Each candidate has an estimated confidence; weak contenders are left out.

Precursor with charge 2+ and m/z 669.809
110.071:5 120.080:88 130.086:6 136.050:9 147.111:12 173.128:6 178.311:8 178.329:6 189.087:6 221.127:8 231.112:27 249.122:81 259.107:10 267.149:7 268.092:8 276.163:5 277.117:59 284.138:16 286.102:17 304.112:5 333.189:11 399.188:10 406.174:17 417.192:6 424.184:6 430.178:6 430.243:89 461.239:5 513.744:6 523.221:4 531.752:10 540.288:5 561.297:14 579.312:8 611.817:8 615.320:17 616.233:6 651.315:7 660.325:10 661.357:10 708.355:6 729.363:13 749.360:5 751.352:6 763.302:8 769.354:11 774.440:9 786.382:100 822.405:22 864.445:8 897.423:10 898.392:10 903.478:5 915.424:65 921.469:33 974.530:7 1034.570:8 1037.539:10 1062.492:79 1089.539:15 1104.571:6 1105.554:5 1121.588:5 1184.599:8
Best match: EFFEGNGQPWK [0.99]
Modifications: none
Chemical formula: C63H83N15O18
Bond coverage: 8 of 10
Order not fixed by the main ion series: E1-F2, G7-Q8
Marked peaks:
- y(7), 786.382
- y(3), 430.243
- immonium F, 120.080
- a(2), 249.122
- y(9), 1062.492
- y(8), 915.424
- b(2), 277.117
- b(3)-H2O, 406.174
- y(5), 615.320
- PW internal, 284.138
- y(6), 729.363
- y(1), 147.111
- y(7)-NH3, 769.354
- y(2), 333.189
- y(9) 2+, 531.752
- y(8)-H2O, 897.423
- b(2)-H2O, 259.107
- y(8)-NH3, 898.392
- b(7)-H2O, 763.302
- y(1)-NH3, 130.086
- b(3), 424.184
- y(4)-H2O, 540.288

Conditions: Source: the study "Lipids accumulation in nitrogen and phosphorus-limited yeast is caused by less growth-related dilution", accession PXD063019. Species listed for the study: Yarrowia lipolytica and Rhodotorula toruloides. The sample: strain: IFO0880; material: cells; method: label-free data-dependent acquisition, Orbitrap Fusion Lumos. Digest: trypsin. Fragment ions were generated by HCD.